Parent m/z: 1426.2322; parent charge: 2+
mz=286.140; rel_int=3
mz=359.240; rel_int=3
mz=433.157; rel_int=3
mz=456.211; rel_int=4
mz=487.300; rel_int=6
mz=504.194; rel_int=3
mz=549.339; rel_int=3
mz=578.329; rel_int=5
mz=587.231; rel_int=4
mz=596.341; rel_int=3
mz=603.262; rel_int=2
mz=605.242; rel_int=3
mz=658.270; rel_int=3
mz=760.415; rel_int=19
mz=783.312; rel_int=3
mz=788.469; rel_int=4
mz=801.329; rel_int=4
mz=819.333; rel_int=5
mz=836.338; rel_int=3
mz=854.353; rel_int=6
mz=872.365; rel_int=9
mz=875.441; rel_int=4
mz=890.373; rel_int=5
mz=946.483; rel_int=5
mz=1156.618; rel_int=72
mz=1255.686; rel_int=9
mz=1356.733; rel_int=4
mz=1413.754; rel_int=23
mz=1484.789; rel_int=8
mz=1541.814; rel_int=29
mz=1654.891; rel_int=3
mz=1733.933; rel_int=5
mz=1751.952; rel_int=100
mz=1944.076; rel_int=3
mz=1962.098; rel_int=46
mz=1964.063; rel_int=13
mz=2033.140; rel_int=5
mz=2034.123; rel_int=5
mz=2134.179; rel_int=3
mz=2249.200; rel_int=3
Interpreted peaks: y3 = 359.240, y5 = 487.300, y7 = 760.415, y8 = 875.441, y9 = 946.483, y11 = 1156.618, y12 = 1255.686, y13 = 1356.733, y14 = 1413.754, y15 = 1484.789, y16 = 1541.814, y17 = 1654.891, y18 = 1751.952, y20 = 1962.098, y21 = 2033.140, y22 = 2134.179, y23 = 2249.200, b3 = 286.140, b6 = 603.262, b8 = 819.333, b9 = 890.373, y18-H2O = 1733.933, y20-H2O = 1944.076, b5-H2O = 456.211, b8-H2O = 801.329, b9-H2O = 872.365, int. STED = 433.157, int. PLPLGA = 549.339
First choice: DVASTEDTAPLPLGAGTVPLADC(+57.02)IGALAR, near certain
Modified residues: carbamidomethylation on C23
Formula: C122H203N33O43S
Calculated mass: 2850.4433 Da
Intensity explained: 88%
Observed mass: 2850.450 Da
Order taken from the database: D1-A3, S4-E6, P10-L11, P19-L20, C23-I24, G25-A26, L27-R29

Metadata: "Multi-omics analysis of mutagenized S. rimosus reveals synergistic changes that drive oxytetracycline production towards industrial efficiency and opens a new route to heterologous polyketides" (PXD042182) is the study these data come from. This one is from Streptomyces rimosus subsp. rimosus. Sample details: material: cells. Protein cleavage by trypsin. Acquisition instrument: Q Exactive HF. The software merged each recognised isotope cluster into one peak at charge 1.